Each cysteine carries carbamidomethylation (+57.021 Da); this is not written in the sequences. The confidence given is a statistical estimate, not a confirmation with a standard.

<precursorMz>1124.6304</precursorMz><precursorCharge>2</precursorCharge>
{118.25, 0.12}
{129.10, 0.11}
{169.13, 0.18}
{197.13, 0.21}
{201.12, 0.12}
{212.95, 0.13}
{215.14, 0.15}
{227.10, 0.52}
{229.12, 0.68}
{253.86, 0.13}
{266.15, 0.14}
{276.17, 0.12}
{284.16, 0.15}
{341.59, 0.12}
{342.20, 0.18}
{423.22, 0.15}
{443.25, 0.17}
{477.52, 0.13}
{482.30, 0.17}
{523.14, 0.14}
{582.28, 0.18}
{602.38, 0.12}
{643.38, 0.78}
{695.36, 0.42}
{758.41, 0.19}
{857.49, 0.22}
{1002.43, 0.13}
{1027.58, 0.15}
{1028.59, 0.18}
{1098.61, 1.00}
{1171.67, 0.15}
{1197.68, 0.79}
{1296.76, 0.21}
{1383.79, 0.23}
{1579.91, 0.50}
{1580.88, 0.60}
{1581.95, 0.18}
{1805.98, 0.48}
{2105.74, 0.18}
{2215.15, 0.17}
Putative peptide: VEITPEPVSVVAAVVDGAVVAAR (prob. 0.99)
Mods: none
Elemental formula: C100H170N26O32
Calculated mass: 2247.2474 Da
Error: -0.5 ppm
Species: Homo sapiens
Neutral mass: 2247.246 Da
Stretches of unproven order: V1-E2, P5-E6, P7-V8, A13-V14, G17-R23
Assigned peaks: 643.38: y7, 758.41: y8, 857.49: y9, 1027.58: y11, 1098.61: y12, 1197.68: y13, 1296.76: y14, 1383.79: y15, 1579.91: y17, 1805.98: y19, 229.12: b2, 342.20: b3, 443.25: b4, 201.12: a2, 169.13: internal PV-28, 197.13: internal PV, 227.10: internal PE, 266.15: internal PVS-18, 284.16: internal PVS, 423.22: internal PEPV, 482.30: internal PVSVV

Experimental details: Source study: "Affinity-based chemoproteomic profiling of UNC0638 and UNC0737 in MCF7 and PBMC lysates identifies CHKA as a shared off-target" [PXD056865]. The origin of the sample is Homo sapiens. Sample conditions: strain: MCF7; material: whole cell lysate; extract: affinity pull-down on immobilised UNC0965 (biotinylated UNC0638). Protein cleavage by trypsin. Analysis was carried out on Q Exactive. Fragment peaks have been charge-reduced to 1+ wherever their charge could be determined.